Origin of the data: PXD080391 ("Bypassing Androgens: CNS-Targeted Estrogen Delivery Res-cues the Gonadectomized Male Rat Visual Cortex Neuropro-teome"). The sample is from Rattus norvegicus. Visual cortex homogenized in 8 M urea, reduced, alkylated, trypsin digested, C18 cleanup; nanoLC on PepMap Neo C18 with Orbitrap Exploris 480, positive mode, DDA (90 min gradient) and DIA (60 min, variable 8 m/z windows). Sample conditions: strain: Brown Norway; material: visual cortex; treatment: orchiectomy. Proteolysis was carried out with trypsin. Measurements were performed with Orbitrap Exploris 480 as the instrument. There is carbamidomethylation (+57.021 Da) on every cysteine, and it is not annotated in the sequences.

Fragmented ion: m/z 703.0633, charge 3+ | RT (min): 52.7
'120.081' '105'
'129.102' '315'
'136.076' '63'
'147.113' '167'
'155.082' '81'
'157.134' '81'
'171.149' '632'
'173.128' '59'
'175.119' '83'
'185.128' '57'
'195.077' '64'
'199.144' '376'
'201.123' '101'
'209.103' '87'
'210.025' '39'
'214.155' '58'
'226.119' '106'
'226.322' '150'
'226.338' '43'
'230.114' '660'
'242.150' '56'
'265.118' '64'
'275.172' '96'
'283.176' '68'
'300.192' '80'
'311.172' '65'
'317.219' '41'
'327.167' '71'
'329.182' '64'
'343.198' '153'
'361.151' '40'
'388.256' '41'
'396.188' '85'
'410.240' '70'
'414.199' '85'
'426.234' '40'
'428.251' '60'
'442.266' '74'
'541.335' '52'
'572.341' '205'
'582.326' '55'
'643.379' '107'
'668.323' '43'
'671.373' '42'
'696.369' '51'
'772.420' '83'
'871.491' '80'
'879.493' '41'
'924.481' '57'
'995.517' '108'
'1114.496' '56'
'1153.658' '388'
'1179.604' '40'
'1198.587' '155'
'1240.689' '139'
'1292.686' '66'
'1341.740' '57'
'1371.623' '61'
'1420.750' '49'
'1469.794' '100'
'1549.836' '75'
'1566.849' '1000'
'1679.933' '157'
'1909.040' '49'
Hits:
- VVTQLPGATSPGKVEAPSLQK [99%]
Chemical formula: C93H159N25O30
Share of listed intensity explained: 78%
Bond coverage: 15 of 20
Protein match: G protein-regulated inducer of neurite outgrowth 1 (Gprin1, A0A8I6AJM0)
Order taken from the database: G7-A8, P11-K13, P17-S18
Assigned peaks: y1 at 147.11, y2 at 275.17, y3 at 388.26, y5 at 572.34, y6 at 643.38, y7 at 772.42, y8 at 871.49, y11 at 1153.66, y12 at 1240.69, y13 at 1341.74, y13 2+ at 671.37, y15 at 1469.79, y16 at 1566.85, y17 at 1679.93, y19 at 1909.04, b2 at 199.14, b3 at 300.19, b4 at 428.25, b5 at 541.34, y1-H2O at 129.10, y16-NH3 at 1549.84, b4-H2O at 410.24, a2 at 171.15, internal-PG at 155.08, internal-VT-CO at 173.13, internal-VT at 201.12, internal-QL-CO at 214.16, internal-PGA at 226.12, internal-TQ at 230.11, internal-QL at 242.15, internal-PGK at 283.18, internal-VTQ-H2O at 311.17, internal-PGAT at 327.17, internal-VTQ at 329.18, internal-TQL at 343.20, internal-PGATS at 414.20, internal-PSLQ at 426.23, internal-VTQL at 442.27, internal-PGKVEA at 582.33